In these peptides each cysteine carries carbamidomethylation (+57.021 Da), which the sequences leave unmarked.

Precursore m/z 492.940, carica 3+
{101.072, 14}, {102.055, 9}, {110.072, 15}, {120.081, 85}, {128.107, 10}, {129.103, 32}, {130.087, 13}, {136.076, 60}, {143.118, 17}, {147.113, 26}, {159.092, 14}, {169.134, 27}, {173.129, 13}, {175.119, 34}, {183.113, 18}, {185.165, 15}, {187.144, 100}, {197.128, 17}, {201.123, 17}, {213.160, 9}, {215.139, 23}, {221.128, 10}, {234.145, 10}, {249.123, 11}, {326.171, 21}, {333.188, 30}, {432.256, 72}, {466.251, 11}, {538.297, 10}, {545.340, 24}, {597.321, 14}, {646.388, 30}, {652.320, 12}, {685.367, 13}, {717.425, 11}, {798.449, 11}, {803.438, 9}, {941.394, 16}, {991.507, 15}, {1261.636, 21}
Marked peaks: immonium E 102.06; immonium Y 136.08; a2 173.13; y1 175.12; b2-H2O 183.11; b2 201.12; internal PVE 326.17; y3 333.19; y4 432.26; y5 545.34; b6 597.32; y6 646.39; y7 717.43
Candidate peptides:
1. VTAPVEYATLVASR: 0.99
Modifications: none; Chemical formula: C66H109N17O21; Monoisotopic mass: 1475.7984 Da; Share of listed intensity explained: 38%; Bond coverage: 8 of 13; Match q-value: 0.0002; From protein: leucine--tRNA ligase (Tb11.02.1210, Q386D9); Location: 900-913; Organism: Trypanosoma brucei; Precursor neutral mass: 1475.798 Da

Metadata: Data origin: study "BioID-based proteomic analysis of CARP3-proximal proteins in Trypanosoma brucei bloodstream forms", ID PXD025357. The sample material stems from Trypanosoma brucei. Recorded for this sample: material: cells; time: bloodstream form. Peptides were generated by digestion with trypsin. Which instrument? Q Exactive. Note that fragments of known charge are reported as if singly charged.